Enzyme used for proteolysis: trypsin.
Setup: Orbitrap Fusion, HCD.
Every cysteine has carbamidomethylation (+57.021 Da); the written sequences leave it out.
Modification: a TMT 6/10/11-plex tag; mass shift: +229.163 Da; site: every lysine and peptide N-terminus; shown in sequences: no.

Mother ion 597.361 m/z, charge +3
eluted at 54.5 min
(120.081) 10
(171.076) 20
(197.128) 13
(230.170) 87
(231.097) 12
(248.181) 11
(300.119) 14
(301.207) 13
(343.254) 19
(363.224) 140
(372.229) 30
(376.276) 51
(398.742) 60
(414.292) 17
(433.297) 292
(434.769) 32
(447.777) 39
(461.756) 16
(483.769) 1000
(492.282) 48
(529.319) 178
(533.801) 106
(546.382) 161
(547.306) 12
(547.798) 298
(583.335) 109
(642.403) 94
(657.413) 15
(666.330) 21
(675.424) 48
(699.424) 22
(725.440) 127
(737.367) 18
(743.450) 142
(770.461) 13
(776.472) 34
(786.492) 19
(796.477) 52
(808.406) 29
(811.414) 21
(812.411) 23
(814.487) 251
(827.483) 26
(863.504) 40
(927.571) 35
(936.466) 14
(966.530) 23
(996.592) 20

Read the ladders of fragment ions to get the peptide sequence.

The precursor appears at m/z 597.361 with charge 3+; its neutral mass is 1789.061 Da.

From the C-terminus, the y series, with water plus one proton (19.018) as its origin:
y1 376.276: +357.258 = K(+229.16)
y2 433.297: +57.021 = G
y3 546.382: +113.085 = L/I
y4 675.424: +129.042 = E
y5 776.472: +101.048 = T
y6 863.504: +87.032 = S
Gap between the last y ion and the whole peptide (MH+): 926.56 = a stretch that the mass alone does not identify

We read the b series from the N-terminus, starting from a proton (1.007):
b1 343.254: +342.247 = L/I with the terminal +229.16
b2 414.292: +71.038 = A
b3 529.319: +115.027 = D
b4 642.403: +113.084 = L/I
b5 743.450: +101.047 = T
b6 814.487: +71.037 = A
b7 927.571: +113.084 = L/I

The peptide comes out as LADITAISTELGK, calculated mass 1789.060 Da. The mass differences alone cannot distinguish L from I.

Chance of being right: 0.99
Annotated peaks: 230.17 (intact tag) | 231.10 (int TE) | 343.25 (b1) | 376.28 (y1) | 414.29 (b2) | 433.30 (y2) | 529.32 (b3) | 546.38 (y3) | 642.40 (b4) | 657.41 (y4-H2O) | 675.42 (y4) | 725.44 (b5-H2O) | 743.45 (b5) | 776.47 (y5) | 786.49 (a6) | 796.48 (b6-H2O) | 814.49 (b6) | 863.50 (y6) | 927.57 (b7) | 996.59 (b8-H2O)